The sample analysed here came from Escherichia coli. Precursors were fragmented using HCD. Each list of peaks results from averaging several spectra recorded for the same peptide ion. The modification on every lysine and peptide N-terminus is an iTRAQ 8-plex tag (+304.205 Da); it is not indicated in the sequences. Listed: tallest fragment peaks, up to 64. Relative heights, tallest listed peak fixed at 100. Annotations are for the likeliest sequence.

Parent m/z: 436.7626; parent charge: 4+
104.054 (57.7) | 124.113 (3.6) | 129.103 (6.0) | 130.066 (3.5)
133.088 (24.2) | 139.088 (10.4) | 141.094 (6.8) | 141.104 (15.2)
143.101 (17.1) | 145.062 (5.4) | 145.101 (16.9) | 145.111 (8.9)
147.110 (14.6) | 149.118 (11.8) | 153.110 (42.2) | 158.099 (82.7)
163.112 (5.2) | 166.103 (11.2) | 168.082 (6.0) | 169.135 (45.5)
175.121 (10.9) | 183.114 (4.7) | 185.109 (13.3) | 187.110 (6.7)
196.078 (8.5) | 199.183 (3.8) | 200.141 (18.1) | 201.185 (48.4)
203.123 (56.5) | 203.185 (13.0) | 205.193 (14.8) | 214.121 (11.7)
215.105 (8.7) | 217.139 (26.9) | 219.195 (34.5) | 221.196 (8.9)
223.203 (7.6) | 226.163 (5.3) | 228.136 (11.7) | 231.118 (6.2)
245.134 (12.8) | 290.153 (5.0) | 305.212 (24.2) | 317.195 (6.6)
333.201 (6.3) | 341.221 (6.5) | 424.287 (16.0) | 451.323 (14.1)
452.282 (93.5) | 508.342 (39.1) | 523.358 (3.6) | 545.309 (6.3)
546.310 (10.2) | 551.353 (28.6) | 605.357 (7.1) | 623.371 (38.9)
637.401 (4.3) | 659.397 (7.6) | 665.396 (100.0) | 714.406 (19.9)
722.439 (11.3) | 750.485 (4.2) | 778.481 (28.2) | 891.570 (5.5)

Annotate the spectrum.
451.323 [y1 +K]; 226.163 [y1^2]; 508.342 [y2 +G]; 623.371 [y3 +D]; 722.439 [y4 +V]; 452.282 [b1 +F]; 551.353 [b2 +V]; 665.396 [b3 +N]; 778.481 [b4 +I]; 891.570 [b5 +L]; 605.357 [y3-H2O]; 424.287 [a1]; 523.358 [a2]; 637.401 [a3]; 750.485 [a4]; 341.221 [int(NIL)]; 104.054 [immonium M]; 305.212 [whole tag]

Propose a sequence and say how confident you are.
FVNILMVDGK
Match probability: 99%
Close rivals: none

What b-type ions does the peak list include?
b1, b2, b3, b4 and b5.

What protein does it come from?
Small ribosomal subunit protein uS7 (rpsG, P02359), residues 26 to 35.